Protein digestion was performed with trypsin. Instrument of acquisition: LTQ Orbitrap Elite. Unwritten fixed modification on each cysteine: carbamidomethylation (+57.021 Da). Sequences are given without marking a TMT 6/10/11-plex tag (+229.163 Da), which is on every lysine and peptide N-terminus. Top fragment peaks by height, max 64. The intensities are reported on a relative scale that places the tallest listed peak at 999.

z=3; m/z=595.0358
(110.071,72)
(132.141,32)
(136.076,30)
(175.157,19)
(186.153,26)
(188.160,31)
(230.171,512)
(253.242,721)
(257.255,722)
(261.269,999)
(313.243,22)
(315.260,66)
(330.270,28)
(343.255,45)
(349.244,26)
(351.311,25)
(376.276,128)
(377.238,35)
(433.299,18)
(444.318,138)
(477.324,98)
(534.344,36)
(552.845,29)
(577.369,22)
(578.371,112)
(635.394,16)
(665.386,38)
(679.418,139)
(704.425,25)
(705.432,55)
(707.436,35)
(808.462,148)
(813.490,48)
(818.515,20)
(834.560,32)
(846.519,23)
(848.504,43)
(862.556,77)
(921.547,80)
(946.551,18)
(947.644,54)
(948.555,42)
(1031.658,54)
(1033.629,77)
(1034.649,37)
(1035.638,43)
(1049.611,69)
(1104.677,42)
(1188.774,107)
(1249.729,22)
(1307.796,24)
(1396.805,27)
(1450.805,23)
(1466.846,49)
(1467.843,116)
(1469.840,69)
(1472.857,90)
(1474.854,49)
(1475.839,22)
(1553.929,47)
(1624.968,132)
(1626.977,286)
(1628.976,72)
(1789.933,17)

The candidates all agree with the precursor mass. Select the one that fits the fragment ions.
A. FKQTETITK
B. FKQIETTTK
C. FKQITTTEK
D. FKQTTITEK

The answer is B, FKQIETTTK. Matched b and y fragment ions: 7 for A, 11 for B, 7 for C and 6 for D.

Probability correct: 0.99
Fragment annotation:
intact tag 230.171
a1 349.244
y1 376.276
b1 377.238
y2 477.324
b5++ 552.845
y3 578.371
y4 679.418
y5 808.462
a3 834.560
b3 862.556
y6 921.547
y7 1049.611
b5 1104.677